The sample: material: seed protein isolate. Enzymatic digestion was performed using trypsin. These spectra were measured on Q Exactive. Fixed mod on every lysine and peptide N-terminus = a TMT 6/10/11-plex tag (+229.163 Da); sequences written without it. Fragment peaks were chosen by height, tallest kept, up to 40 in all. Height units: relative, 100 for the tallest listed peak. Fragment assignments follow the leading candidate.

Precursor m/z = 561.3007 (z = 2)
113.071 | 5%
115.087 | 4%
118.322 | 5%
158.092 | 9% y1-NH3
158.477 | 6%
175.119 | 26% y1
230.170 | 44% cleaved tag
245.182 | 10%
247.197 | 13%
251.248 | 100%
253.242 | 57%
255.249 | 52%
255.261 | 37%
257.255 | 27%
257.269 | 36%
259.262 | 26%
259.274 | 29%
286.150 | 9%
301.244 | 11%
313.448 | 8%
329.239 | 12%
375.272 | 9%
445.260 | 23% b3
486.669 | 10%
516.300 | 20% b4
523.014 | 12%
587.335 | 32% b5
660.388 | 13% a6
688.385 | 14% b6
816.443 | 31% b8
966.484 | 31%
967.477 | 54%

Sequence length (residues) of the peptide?
Length: 10 residues.

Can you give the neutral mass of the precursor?
By the relation M = (m/z − 1.00728) × 2, M is 1120.587 Da.

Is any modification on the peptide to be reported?
Nope.

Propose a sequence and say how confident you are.
GSAAATAGMR (99%)

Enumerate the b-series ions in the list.
b3, b4, b5, b6 and b8.

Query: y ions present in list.
y1.

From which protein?
Protein transport protein Sec61 subunit beta (KIW84_057675, A0A9D4X6K0, Pisum sativum), residues 64 to 73; the same sequence is also encoded elsewhere (other genes: 1).